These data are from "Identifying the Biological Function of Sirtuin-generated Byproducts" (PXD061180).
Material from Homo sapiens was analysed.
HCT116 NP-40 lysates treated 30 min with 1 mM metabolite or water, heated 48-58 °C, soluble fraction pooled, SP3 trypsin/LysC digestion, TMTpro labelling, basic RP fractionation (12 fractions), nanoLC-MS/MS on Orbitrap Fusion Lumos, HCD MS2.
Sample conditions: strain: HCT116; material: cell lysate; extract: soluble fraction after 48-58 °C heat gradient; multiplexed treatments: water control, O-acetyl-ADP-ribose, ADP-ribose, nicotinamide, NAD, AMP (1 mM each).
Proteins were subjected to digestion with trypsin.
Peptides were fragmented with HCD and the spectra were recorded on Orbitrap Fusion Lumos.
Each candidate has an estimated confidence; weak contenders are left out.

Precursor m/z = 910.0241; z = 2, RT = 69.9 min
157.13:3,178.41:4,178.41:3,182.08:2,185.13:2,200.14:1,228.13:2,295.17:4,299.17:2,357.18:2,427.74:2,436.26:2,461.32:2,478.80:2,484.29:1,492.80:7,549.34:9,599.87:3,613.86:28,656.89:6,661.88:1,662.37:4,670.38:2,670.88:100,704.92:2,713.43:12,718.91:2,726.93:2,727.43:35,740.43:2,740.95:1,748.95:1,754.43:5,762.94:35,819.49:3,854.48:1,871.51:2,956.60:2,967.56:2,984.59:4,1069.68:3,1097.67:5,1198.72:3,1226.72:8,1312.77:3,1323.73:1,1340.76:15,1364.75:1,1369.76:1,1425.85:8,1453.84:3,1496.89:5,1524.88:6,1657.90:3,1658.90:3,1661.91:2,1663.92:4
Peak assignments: 182.08 = y1 +Y | 295.17 = y2 +L | 461.32 = b1 +[TMTpro]-R | 871.51 = b5 | 984.59 = b6 +L | 492.80 = b6(2+) | 1097.67 = b7 +L | 549.34 = b7(2+) | 1226.72 = b8 +E | 613.86 = b8(2+) | 1340.76 = b9 +N | 670.88 = b9(2+) | 1453.84 = b10 +I | 727.43 = b10(2+) | 1524.88 = b11 +A | 762.94 = b11(2+) | 819.49 = b12(2+) +L | 854.48 = b5-NH3 | 967.56 = b6-NH3 | 484.29 = b6-NH3(2+) | 1323.73 = b9-NH3 | 661.88 = b9-H2O(2+) | 662.37 = b9-NH3(2+) | 718.91 = b10-NH3(2+) | 754.43 = b11-NH3(2+) | 956.60 = a6 | 1069.68 = a7 | 1198.72 = a8 | 1312.77 = a9 | 1425.85 = a10 | 1496.89 = a11 | 157.13 = internal-AL-CO | 185.13 = internal-AL | 200.14 = internal-NI-CO | 228.13 = internal-NI | 299.17 = internal-NIA | 357.18 = internal-LEN
Likeliest peptide: [TMTpro]-RPNQALLENIALY, very strong
Chemical formula: C76[13C]7H136N20[15N]2O23; Theoretical neutral mass: 1818.0324 Da; Error: +0.7 ppm; Protein: Cysteine--tRNA ligase, cytoplasmic (CARS1, P49589); Cleavage: one end was not made by the enzyme